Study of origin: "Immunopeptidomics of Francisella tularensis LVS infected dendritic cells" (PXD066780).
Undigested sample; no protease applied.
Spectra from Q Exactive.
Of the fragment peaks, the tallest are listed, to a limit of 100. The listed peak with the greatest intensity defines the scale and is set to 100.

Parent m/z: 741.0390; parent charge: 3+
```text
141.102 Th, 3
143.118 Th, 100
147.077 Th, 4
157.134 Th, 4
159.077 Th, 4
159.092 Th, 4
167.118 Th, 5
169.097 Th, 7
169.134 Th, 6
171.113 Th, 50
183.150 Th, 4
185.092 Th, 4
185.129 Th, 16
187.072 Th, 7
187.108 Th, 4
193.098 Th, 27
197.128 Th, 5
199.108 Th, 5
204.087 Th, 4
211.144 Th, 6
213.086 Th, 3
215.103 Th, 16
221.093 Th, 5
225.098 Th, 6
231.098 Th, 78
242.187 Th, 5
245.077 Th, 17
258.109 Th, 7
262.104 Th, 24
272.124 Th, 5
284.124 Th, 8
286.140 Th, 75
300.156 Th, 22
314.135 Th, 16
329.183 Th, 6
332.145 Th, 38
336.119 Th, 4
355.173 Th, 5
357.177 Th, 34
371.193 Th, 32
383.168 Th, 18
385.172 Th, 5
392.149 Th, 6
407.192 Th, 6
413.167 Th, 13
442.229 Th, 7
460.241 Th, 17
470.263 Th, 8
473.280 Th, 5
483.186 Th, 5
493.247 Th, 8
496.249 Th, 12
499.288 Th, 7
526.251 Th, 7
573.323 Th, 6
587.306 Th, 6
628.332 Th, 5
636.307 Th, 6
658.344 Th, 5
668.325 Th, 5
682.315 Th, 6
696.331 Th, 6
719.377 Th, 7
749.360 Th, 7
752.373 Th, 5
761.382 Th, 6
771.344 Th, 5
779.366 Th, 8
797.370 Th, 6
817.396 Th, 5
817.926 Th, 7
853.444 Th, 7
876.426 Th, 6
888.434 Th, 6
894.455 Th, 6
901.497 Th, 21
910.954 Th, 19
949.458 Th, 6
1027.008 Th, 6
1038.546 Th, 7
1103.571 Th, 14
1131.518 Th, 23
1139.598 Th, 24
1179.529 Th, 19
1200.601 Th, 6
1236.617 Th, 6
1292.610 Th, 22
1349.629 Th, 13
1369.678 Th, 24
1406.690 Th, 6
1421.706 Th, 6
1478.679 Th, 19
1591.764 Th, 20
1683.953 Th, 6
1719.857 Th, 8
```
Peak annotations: 231.10 is y2 | 332.15 is y3 | 460.24 is y4 | 573.32 is y5 | 817.40 is y7 | 888.43 is y8 | 493.25 is y9 2+ | 1369.68 is y13 | 876.43 is y17 2+ | 171.11 is b2 | 286.14 is b3 | 357.18 is b4 | 470.26 is b5 | 628.33 is b7 | 1236.62 is b13 | 213.09 is y2-H2O | 314.14 is y3-H2O | 442.23 is y4-H2O | 658.34 is b14-H2O 2+ | 143.12 is a2 | 329.18 is a4 | 141.10 is int PA-CO | 157.13 is int AL-CO | 159.08 is int AS | 169.10 is int PA | 183.15 is int PL-CO | 185.09 is int SP | 185.13 is int AL | 187.07 is int DA | 187.11 is int VD-CO | 199.11 is int TP | 211.14 is int PL | 215.10 is int VD | 225.10 is int SH | 242.19 is int IK | 245.08 is int DE | 272.12 is int SSP | 284.12 is int PAD | 300.16 is int DAL | 371.19 is int DALA | 383.17 is int ASSH | 413.17 is int PADE | 526.25 is int PADEI
Candidate: AVDALASSHPLSSPADEIKTPD
Est. probability: 99%
Formula: C95H153N25O36
Theoretical neutral mass: 2220.0910 Da
Precursor error: +1.9 ppm
Taxon: Mus musculus